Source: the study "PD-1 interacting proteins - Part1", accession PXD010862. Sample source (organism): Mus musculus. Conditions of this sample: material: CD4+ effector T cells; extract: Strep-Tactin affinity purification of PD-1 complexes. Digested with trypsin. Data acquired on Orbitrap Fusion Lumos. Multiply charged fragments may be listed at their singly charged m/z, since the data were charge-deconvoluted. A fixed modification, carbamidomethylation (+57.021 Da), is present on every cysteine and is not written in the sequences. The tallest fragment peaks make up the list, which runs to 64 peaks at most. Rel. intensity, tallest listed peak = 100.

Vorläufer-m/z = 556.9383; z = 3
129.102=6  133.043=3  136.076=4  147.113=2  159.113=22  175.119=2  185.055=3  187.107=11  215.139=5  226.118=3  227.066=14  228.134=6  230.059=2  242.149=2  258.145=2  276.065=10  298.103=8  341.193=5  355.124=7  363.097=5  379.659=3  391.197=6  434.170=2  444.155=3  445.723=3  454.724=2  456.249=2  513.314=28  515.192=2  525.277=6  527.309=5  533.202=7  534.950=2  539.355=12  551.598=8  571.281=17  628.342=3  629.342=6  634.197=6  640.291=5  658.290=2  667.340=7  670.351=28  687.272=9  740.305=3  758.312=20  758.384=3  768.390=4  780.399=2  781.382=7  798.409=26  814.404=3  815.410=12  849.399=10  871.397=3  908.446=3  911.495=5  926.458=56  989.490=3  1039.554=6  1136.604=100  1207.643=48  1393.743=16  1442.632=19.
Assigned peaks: 129.10 is y1-H2O, 133.04 is a1, 147.11 is y1, 187.11 is y2-NH3, 226.12 is int APG, 228.13 is int QV, 242.15 is int LQ, 258.15 is int SVA, 276.07 is b2, 341.19 is y3, 363.10 is b3, 391.20 is y7-NH3++, 444.16 is b4-H2O, 456.25 is y8++, 515.19 is b5-H2O, 533.20 is b5, 571.28 is y5, 670.35 is y6, 687.27 is b7, 740.31 is b8-H2O, 758.31 is b8, 780.40 is y7-H2O, 781.38 is y7-NH3, 798.41 is y7, 871.40 is b9, 911.50 is y8, 1039.55 is y10, 1136.60 is y11, 1207.64 is y12, 1393.74 is y14
Rank 1: CDSVAPGALQVTEHGK
Posterior probability: 0.99
Monoisotopic mass: 1667.7937 Da
Precursor error: -0.4 ppm
Bonds covered: 12 of 15
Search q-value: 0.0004
Organism: Mus musculus
Residues the ladder does not order: C1-D2, T12-E13, H14-G15